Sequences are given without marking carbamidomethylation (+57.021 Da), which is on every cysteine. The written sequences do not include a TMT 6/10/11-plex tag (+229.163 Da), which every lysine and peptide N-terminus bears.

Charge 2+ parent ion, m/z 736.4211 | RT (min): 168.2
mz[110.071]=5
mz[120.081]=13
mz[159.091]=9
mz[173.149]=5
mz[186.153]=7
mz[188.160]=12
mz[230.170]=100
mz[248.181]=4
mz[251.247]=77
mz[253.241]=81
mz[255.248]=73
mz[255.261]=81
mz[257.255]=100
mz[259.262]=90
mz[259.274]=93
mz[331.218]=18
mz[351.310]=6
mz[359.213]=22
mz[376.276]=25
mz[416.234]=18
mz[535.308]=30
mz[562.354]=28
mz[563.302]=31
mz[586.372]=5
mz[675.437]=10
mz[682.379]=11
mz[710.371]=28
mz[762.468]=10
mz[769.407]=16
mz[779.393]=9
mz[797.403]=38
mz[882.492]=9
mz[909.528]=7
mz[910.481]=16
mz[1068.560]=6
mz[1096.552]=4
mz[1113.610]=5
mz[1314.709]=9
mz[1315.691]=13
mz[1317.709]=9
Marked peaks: y1 +K (376.276), y2 +W (562.354), y3 +L (675.437), y4 +S (762.468), b1 +E (359.213), b2 +G (416.234), b3 +F (563.302), b4 +F (710.371), b5 +S (797.403), b6 +L (910.481), b5-H2O (779.393), a1 (331.218), a3 (535.308), a4 (682.379), a5 (769.407), a6 (882.492), imm. F (120.081), imm. W (159.091), cleaved tag (230.170)
Putative peptide: EGFFSLWK
How sure: 0.99
Modifications: only the fixed ones
Calculated mass: 1470.8277 Da
Precursor mass error: -0.0 ppm
Matched intensity: 39%
Cleavages seen: 7 of 7
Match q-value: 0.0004
Source protein: Solute carrier family 25 (Mitochondrial oxoglutarate transporter), member 11 (MGAL_10B026919, A0A8B6HFA9)
Measured neutral mass: 1470.828 Da
Order not shown by the fragments: none

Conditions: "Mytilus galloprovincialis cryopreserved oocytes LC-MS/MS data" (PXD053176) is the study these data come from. This sample is of Mytilus galloprovincialis origin. Sample details: material: oocytes; multiplexed conditions: seawater control, DMSO 1.5 M, ethylene glycol 1.5 M, each cryoprotectant with flash freezing or monitored slow freezing; fraction: 8. Proteolysis was carried out with trypsin. The instrument used was LTQ Orbitrap Elite.